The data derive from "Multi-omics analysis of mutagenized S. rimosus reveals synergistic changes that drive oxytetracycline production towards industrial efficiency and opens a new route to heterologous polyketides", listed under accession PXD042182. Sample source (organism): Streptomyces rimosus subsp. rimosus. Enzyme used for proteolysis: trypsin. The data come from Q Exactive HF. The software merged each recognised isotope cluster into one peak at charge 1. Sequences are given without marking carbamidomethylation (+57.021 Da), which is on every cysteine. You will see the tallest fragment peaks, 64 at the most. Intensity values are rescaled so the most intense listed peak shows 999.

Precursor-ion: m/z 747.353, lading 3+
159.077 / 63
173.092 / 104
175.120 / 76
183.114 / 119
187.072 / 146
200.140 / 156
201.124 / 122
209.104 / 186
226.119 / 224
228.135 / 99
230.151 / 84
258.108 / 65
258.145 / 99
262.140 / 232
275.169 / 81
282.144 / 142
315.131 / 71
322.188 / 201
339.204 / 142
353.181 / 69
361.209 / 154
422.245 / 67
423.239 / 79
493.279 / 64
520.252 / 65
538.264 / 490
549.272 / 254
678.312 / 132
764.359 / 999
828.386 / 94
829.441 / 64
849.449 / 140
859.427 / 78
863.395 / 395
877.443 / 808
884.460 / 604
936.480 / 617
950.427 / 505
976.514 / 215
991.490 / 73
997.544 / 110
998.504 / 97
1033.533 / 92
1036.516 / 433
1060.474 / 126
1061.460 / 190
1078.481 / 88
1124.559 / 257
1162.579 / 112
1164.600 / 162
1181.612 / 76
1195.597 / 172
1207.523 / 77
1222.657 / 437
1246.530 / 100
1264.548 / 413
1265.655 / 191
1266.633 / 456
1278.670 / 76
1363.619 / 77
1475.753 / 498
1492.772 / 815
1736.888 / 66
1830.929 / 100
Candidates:
#1 AHLTDPEIVGEQSGQEGMVDK (very strong)
PTMs: none
Elemental formula: C93H150N26O36S
Share of listed intensity explained: 48%
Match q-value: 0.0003
Protein's organism: Streptomyces rimosus
Peaks accounted for:
159.077 / 63 <internal GE-CO>
173.092 / 104 <?>
175.120 / 76 <?>
183.114 / 119 <?>
187.072 / 146 <internal GE>
200.140 / 156 <?>
201.124 / 122 <?>
209.104 / 186 <b(2)>
226.119 / 224 <?>
228.135 / 99 <?>
230.151 / 84 <?>
258.108 / 65 <internal EQ>
258.145 / 99 <?>
262.140 / 232 <y(2)>
275.169 / 81 <?>
282.144 / 142 <?>
315.131 / 71 <internal GEQ>
322.188 / 201 <b(3)>
339.204 / 142 <?>
353.181 / 69 <?>
361.209 / 154 <y(3)>
422.245 / 67 <?>
423.239 / 79 <b(4)>
493.279 / 64 <?>
520.252 / 65 <b(5)-H2O>
538.264 / 490 <b(5)>
549.272 / 254 <y(5)>
678.312 / 132 <y(6)>
764.359 / 999 <b(7)>
828.386 / 94 <?>
829.441 / 64 <?>
849.449 / 140 <a(8)>
859.427 / 78 <b(8)-H2O>
863.395 / 395 <y(8)>
877.443 / 808 <b(8)>
884.460 / 604 <?>
936.480 / 617 <?>
950.427 / 505 <y(9)>
976.514 / 215 <b(9)>
991.490 / 73 <?>
997.544 / 110 <?>
998.504 / 97 <?>
1033.533 / 92 <b(10)>
1036.516 / 433 <?>
1060.474 / 126 <y(10)-H2O>
1061.460 / 190 <y(10)-NH3>
1078.481 / 88 <y(10)>
1124.559 / 257 <?>
1162.579 / 112 <b(11)>
1164.600 / 162 <?>
1181.612 / 76 <?>
1195.597 / 172 <?>
1207.523 / 77 <y(11)>
1222.657 / 437 <?>
1246.530 / 100 <y(12)-H2O>
1264.548 / 413 <y(12)>
1265.655 / 191 <?>
1266.633 / 456 <?>
1278.670 / 76 <?>
1363.619 / 77 <y(13)>
1475.753 / 498 <?>
1492.772 / 815 <?>
1736.888 / 66 <?>
1830.929 / 100 <?>